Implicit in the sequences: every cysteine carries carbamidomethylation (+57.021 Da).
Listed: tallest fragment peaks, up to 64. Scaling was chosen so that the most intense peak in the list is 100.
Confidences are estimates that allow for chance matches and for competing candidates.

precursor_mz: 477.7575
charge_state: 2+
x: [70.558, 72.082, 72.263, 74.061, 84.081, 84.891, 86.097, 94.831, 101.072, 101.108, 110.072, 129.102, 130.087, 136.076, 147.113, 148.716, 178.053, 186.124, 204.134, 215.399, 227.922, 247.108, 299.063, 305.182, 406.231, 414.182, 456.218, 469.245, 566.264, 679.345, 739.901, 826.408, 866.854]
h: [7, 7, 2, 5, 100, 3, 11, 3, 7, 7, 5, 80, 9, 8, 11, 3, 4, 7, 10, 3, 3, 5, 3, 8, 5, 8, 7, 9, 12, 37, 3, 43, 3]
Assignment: KFICTTGK
Match probability: 99%
Other possibilities: -
Chemical formula: C42H71N11O12S
Monoisotopic mass: 953.5004 Da
Precursor mass error: +0.0 ppm
Backbone bonds with an ion: 7 of 7
From protein: Green fluorescent protein (GFP, P42212)
Organism: Aequorea victoria
Measured neutral mass: 953.500 Da
Peak annotations: y1 at 147.113, y2 at 204.134, y3 at 305.182, y4 at 406.231, y5 at 566.264, y6 at 679.345, y7 at 826.408, y1-H2O at 129.102, y1-NH3 at 130.087, y2-H2O at 186.124, a1 at 101.108, precursor-NH3²⁺ at 469.245, immonium T at 74.061, immonium K-NH3 at 84.081, immonium L/I at 86.097

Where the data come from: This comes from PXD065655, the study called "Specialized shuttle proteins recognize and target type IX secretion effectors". The sample was taken from Flavobacterium johnsoniae. Experimental condition: strain: CJ1827 (streptomycin-resistant derivative of ATCC 17061); material: cell lysate; medium: Casitone Yeast Extract (CYE); extract: anti-GFP co-immunoprecipitation after DSSO cross-linking. Proteins were proteolysed with trypsin. What were the spectra measured on? Q Exactive Plus. These are deconvoluted peaks, so an ion of higher charge, the precursor included, can appear at its 1+ m/z.